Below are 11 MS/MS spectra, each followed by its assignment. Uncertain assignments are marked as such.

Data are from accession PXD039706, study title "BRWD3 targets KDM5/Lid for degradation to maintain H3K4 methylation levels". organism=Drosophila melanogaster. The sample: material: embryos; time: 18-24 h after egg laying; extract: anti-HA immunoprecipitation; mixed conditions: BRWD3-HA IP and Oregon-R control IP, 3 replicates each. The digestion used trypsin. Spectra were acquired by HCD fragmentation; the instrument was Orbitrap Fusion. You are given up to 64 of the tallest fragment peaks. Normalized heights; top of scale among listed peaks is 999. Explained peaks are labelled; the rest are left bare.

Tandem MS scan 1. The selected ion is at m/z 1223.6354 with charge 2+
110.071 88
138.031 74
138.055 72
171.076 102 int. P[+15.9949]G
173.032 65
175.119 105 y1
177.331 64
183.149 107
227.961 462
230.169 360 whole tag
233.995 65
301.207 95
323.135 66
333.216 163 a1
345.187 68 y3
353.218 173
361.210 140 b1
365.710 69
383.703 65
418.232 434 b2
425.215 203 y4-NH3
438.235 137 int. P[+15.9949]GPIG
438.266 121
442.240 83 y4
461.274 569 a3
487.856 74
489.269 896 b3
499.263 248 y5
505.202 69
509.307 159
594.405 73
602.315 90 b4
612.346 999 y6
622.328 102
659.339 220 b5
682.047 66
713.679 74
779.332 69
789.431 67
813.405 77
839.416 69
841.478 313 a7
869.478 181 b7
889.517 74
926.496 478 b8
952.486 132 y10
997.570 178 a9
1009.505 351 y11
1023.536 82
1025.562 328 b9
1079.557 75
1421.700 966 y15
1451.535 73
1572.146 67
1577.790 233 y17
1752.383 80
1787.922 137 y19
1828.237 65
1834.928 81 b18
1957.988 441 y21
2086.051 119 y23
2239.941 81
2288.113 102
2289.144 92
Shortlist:
1. [+229.1629]-MGAP[+15.9949]GPIGVP[+15.9949]GLEGPAGDIGPP[+15.9949]GR [0.75]
2. anything else [0.25]

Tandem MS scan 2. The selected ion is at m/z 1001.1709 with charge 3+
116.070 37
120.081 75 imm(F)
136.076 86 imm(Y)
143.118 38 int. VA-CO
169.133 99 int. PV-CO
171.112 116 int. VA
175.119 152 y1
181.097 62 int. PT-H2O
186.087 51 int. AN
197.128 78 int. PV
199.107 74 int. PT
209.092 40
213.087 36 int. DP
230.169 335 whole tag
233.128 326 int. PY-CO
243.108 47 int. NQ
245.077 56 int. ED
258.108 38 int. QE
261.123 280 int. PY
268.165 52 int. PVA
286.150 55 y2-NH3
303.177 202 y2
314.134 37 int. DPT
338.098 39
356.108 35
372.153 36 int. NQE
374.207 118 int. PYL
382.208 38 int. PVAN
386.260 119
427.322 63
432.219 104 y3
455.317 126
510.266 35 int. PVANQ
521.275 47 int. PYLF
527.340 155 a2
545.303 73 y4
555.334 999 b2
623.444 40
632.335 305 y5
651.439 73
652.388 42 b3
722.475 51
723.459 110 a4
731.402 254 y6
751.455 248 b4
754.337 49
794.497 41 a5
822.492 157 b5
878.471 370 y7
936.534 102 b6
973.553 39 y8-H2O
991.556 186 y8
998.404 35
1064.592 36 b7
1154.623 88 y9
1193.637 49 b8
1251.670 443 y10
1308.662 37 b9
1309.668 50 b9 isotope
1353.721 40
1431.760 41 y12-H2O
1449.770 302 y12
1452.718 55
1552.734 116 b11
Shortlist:
1. [+229.1629]-PK[+100.0160]PVANQEDEDPTPYLFVSLEQR [0.90]
Calculated monoisotopic mass: 3000.4919 Da

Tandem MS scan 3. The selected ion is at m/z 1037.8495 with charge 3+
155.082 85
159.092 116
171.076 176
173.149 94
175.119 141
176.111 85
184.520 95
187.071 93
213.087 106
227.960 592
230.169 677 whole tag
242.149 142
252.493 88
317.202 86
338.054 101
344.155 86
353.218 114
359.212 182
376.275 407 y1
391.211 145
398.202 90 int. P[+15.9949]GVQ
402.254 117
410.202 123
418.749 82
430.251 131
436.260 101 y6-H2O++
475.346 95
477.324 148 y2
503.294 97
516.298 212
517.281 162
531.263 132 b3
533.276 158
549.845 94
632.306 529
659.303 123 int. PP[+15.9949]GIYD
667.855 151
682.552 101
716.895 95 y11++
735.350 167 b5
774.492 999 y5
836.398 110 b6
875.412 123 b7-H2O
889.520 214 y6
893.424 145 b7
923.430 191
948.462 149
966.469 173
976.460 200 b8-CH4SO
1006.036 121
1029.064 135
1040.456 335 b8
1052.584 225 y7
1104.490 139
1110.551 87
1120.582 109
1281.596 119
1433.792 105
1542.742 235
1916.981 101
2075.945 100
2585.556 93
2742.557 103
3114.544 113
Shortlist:
1. [+229.1629]-GEDGFTGM[+15.9949]P[+15.9949]GVQGGAGPP[+15.9949]GIYDPSLTK[+229.1629] [0.35]
2. anything else [0.65]

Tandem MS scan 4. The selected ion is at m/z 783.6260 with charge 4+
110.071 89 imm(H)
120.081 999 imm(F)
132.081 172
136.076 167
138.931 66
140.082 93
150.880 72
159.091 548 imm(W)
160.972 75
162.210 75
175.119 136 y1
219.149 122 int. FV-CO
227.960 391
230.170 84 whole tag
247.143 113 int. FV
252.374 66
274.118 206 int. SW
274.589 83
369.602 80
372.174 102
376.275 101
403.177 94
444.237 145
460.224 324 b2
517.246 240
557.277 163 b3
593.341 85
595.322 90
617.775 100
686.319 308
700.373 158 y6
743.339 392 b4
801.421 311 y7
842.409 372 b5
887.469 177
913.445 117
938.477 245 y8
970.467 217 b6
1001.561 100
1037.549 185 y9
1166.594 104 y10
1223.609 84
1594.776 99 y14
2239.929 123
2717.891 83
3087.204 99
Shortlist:
1. [+229.1629]-DDPE[+57.0215]VQFSWFVDDVEVHTAQTQPR [0.75]
2. anything else [0.25]

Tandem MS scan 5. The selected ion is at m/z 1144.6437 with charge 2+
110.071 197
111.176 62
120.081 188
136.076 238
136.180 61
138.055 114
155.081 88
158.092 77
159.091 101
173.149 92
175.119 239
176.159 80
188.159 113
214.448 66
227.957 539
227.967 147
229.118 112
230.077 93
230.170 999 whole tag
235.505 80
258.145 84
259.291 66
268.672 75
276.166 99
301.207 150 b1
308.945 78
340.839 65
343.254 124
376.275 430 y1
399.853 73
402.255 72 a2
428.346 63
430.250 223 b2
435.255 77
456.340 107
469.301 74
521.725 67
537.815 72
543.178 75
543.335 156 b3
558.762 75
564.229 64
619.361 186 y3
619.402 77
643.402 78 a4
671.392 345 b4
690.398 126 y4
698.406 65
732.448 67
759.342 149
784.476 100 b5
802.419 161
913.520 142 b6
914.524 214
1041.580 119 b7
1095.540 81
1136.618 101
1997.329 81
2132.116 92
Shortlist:
1. [+229.1629]-AQ[+0.9840]LQIEQLTTELANEK[+229.1629] [0.99]
Calculated monoisotopic mass: 2287.2677 Da

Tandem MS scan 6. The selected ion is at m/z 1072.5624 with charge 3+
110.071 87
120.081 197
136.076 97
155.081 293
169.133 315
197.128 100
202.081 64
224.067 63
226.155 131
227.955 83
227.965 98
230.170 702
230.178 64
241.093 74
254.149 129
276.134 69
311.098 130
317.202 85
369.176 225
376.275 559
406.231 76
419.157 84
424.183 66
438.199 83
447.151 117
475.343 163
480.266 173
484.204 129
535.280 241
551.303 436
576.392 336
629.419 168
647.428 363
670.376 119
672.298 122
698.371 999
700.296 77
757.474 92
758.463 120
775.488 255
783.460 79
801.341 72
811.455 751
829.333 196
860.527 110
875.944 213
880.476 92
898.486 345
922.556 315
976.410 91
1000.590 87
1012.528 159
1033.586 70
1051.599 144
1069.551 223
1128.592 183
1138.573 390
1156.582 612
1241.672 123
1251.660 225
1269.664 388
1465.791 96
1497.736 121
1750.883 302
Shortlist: unassigned

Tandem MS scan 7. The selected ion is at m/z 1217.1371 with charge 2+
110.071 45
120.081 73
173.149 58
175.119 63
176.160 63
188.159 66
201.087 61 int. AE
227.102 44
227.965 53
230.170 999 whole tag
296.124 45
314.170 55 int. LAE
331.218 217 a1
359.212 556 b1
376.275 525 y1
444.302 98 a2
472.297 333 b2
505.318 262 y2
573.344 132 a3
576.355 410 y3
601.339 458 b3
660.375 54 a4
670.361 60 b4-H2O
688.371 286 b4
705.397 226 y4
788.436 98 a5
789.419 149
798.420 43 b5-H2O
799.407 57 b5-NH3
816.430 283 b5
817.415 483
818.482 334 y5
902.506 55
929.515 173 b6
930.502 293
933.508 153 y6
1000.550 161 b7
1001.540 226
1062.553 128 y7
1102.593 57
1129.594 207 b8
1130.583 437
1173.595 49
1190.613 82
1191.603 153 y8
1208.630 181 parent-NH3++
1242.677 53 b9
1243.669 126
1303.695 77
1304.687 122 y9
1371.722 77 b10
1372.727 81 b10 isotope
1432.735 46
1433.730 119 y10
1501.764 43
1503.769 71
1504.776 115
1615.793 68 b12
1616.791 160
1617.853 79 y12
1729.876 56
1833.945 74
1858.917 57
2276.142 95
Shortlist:
1. [+229.1629]-ELESQLAEIQ[+0.9840]EDLEAEK[+229.1629] [0.75]
2. [+229.1629]-ELESQ[+0.9840]LAEIQEDLEAEK[+229.1629] [0.15]
3. anything else [0.10]
These differ only in where the modification sits.

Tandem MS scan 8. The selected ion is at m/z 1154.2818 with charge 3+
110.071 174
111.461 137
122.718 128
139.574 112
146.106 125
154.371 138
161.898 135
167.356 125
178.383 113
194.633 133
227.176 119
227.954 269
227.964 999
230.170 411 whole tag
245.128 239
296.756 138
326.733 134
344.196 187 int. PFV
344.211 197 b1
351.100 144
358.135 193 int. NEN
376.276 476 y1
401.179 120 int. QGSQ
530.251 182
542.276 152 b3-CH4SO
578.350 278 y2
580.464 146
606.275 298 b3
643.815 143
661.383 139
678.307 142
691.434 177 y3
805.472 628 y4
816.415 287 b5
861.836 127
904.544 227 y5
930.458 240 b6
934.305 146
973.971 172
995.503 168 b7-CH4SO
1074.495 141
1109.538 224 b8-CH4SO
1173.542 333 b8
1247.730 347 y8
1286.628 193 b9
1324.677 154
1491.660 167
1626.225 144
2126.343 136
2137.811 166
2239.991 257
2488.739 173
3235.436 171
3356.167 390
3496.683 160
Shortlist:
1. [+229.1629]-NM[+15.9949]DPLNENIVSLLQGSQDPFVVNIW[+15.9949]K[+229.1629] [0.40]
2. anything else [0.60]

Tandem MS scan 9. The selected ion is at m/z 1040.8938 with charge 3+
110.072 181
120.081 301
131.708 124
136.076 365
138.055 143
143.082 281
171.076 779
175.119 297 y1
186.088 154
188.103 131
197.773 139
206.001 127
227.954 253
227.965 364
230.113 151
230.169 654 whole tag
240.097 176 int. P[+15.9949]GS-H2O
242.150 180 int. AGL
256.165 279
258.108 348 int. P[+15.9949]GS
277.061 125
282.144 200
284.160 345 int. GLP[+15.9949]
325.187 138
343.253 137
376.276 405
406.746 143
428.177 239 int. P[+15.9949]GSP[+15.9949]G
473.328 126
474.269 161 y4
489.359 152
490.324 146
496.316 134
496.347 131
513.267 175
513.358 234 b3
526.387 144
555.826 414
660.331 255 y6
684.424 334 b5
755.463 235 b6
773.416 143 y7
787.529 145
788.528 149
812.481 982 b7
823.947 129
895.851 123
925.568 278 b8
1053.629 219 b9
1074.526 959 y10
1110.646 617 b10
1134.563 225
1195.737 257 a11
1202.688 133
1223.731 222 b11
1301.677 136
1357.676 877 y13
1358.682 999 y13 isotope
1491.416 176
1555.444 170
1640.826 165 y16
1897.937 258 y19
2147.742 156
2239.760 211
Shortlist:
1. [+229.1629]-GLLGNAGLQGLP[+15.9949]GSP[+15.9949]GIP[+15.9949]GLP[+15.9949]GMIGEIGER [0.50]
2. [+229.1629]-GLLGNAGLQGLP[+15.9949]GSP[+15.9949]GIP[+15.9949]GLPGM[+15.9949]IGEIGER [0.25]
3. anything else [0.25]
These differ only in where the modification sits.

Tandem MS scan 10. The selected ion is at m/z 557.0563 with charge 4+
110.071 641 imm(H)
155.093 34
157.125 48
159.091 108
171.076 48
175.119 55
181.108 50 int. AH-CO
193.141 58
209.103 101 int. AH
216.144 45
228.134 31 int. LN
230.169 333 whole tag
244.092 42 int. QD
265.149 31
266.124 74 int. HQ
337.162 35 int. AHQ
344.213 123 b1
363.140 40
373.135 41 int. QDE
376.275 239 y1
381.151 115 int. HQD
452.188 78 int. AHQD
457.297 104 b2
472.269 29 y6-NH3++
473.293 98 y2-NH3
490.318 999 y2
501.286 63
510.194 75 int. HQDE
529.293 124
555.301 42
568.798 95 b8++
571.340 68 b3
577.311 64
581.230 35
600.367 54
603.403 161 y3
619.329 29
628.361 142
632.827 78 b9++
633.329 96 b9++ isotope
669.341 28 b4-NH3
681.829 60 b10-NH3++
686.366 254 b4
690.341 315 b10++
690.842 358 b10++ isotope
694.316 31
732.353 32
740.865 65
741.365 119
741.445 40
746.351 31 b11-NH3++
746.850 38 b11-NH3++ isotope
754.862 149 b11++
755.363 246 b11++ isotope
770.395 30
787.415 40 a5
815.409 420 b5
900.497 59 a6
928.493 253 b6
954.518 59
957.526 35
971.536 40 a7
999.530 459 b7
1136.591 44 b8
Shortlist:
1. [+229.1629]-NLNDEIAHQDELINK[+229.1629] at M+1 [0.99]
Calculated monoisotopic mass: 2223.1901 Da

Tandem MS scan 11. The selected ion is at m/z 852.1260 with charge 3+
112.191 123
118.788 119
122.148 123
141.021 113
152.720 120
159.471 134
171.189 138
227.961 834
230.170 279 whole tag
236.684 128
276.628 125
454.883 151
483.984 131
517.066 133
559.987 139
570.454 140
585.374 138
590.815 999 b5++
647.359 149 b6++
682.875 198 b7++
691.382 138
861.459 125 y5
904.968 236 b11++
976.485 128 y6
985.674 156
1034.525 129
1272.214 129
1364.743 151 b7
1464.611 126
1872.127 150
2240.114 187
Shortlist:
1. [+229.1629]-K[+229.1629]YEE[+57.0215]DLALTDDQNQK[+229.1629] [0.15]
2. [+229.1629]-K[+229.1629]YE[+57.0215]EDLALTDDQNQK[+229.1629] [0.15]
3. anything else [0.70]
These differ only in where the modification sits.